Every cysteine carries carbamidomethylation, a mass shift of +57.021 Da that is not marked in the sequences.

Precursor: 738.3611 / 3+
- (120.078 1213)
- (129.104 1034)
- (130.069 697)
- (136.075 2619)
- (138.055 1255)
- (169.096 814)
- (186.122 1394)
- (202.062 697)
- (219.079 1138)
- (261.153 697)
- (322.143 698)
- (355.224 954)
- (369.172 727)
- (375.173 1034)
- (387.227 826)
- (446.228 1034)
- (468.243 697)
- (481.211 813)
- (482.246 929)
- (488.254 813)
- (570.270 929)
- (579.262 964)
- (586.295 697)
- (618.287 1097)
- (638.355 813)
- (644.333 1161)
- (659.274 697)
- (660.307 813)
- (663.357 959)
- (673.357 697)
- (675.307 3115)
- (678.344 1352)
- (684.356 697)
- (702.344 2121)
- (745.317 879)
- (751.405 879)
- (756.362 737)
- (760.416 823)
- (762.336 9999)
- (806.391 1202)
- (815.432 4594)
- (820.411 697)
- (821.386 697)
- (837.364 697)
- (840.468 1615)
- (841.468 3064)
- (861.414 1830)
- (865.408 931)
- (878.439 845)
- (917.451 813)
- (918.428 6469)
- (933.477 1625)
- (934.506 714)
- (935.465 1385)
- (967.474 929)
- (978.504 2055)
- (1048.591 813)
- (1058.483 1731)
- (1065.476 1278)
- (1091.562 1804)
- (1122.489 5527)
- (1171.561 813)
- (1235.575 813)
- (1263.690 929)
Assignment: AM(ox)AELGLLYLGM(ox)GVSGGEEGAR
Est. probability: 0.99
Modifications: oxidation on M2 and oxidation on M12
Formula: C93H153N25O33S2
Calculated monoisotopic mass: 2212.0504 Da
Error: +5.0 ppm
Intensity explained: 54%
Protein: 6-phosphogluconate dehydrogenase, decarboxylating (E5676_scaffold169G002140, A0A5A7T840)
Protein positions: 143-164
Taxon: Cucumis melo
Fragment matches: y6 618.29, y7 675.31, y8 762.34, y9 861.41, y10 918.43, y11 1065.48, y12 1122.49, y13 1235.58, y15++ 756.36, b2 219.08, b7 702.34, b8 815.43, b9 978.50, b10 1091.56, y8-NH3 745.32, y12-CH4SO 1058.48, b5-CH4SO 468.24, b7-CH4SO 638.36, internal-YLGM(ox) 481.21, imm. Y 136.08

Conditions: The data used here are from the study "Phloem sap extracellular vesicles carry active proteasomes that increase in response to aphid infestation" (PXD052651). The sample was prepared from Cucumis melo var. momordica. The study characterises the proteome of extracellular vesicles isolated from melon phloem sap and asks how it changes in response to aphid infestation. Vesicle samples from aphid-infested and non-infested plants were analysed; each run holds two pooled samples, with two runs per condition. Recorded for this sample: material: phloem sap extracellular vesicles. The sample was digested using trypsin. Instrument | TripleTOF 5600.